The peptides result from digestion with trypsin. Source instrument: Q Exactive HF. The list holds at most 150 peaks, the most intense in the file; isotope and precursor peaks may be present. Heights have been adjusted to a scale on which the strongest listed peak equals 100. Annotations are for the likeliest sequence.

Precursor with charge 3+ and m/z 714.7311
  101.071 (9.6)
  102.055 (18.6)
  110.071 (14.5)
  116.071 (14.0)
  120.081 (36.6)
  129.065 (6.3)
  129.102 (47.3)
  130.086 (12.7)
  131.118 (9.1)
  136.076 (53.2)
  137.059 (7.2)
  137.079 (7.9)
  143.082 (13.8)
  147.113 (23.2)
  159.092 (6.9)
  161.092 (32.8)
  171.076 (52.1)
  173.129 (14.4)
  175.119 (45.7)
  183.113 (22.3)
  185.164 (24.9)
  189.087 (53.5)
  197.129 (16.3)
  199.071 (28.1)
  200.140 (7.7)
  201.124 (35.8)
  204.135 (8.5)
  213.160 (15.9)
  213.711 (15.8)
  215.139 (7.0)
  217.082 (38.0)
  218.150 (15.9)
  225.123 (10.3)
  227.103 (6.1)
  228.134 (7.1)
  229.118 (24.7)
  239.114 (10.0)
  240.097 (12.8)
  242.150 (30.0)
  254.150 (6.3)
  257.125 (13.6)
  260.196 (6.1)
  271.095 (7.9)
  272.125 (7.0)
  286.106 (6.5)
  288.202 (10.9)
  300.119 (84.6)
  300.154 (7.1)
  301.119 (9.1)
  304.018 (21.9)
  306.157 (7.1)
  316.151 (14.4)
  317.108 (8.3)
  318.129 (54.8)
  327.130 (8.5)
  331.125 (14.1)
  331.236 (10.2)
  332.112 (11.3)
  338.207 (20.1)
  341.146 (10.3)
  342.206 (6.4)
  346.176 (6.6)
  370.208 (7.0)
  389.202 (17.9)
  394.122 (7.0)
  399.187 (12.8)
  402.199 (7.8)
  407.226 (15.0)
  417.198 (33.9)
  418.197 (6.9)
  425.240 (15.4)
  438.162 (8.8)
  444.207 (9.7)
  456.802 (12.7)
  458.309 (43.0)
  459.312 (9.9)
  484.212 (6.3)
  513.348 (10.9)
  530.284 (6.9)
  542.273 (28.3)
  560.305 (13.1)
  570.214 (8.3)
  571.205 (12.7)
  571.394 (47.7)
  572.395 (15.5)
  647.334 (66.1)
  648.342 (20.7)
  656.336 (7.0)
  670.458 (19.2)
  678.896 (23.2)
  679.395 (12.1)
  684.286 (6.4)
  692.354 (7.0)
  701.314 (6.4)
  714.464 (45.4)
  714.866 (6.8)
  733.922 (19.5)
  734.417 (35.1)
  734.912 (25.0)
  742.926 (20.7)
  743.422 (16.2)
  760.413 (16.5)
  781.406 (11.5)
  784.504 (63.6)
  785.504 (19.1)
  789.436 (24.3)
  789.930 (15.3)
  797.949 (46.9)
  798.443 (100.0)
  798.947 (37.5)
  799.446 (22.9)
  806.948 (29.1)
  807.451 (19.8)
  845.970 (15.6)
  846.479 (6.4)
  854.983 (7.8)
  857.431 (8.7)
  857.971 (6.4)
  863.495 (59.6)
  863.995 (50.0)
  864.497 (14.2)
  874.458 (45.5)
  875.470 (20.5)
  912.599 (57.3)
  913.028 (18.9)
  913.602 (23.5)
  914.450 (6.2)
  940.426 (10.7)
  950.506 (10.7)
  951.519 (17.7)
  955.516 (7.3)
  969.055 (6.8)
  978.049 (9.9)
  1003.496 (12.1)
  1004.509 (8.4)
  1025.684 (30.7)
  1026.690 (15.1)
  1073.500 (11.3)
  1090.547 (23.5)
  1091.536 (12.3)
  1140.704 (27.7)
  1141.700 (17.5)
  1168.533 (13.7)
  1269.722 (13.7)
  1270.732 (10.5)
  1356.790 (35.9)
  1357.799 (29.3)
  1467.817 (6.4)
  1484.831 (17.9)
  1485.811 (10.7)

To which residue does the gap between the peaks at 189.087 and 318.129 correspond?
The interval measures 129.042 and matches glutamate (E), residue mass 129.043.

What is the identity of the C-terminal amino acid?
Arginine, symbol R.

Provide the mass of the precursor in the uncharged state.
Multiplying (m/z − 1.00728) by 3 gives a neutral mass of 2141.171 Da.

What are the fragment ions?
imm. Q 101.071
imm. E 102.055
a2+ 161.092
b2-H2O+ 171.076
y1+ 175.119
VI-CO internal 185.164
b2+ 189.087
SE-H2O internal 199.071
EV-CO internal 201.124
VI internal 213.160
SE internal 217.082
EV internal 229.118
IQ internal 242.150
QQ internal 257.125
y2+ 288.202
b3-H2O+ 300.119
b3-H2O+ isotope 301.119
SEV internal 316.151
b3+ 318.129
IQQ internal 370.208
a4+ 389.202
b4-H2O+ 399.187
b4+ 417.198
b4+ isotope 418.197
y8++ 456.802
y4+ 458.309
y4+ isotope 459.312
y9++ 513.348
b5+ 530.284
y5+ 571.394
y5+ isotope 572.395
y6+ 670.458
y12++ 678.896
y12++ isotope 679.395
y13-H2O++ 733.922
y13-NH3++ 734.417
y13-NH3++ isotope 734.912
y13++ 742.926
y13++ isotope 743.422
y7+ 784.504
y7+ isotope 785.504
y14-H2O++ 797.949
y14-NH3++ 798.443
y14-NH3++ isotope 798.947
y14-NH3++ 2nd isotope 799.446
y14++ 806.948
y14++ isotope 807.451
y15-NH3++ 854.983
y15++ 863.495
y15++ isotope 863.995
y15++ 2nd isotope 864.497
y8+ 912.599
y16++ 913.028
y8+ isotope 913.602
y9+ 1025.684
y9+ isotope 1026.690
y10+ 1140.704
y10+ isotope 1141.700
y12+ 1356.790
y12+ isotope 1357.799
y13-NH3+ 1467.817
y13+ 1484.831

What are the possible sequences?
#1 TSEVIQQSEDIKNVIGIIR 0.99

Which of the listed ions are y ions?
y1, y2, y4, y5, y6, y7, y8, y9, y10, y12, y13, y14, y15 and y16.

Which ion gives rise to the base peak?
m/z 798.443 corresponds to y14-NH3++, i.e. the last 14 residues (QQSEDIKNVIGIIR), charge 2+ after loss of ammonia.

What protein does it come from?
Methyl-accepting transducer domain-containing protein (HCBAA847_0440, A0AAI8MMK2), residues 567 to 585; the same sequence is also encoded elsewhere (other genes: 4).

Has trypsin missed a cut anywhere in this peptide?
1; cleavage was missed after K12.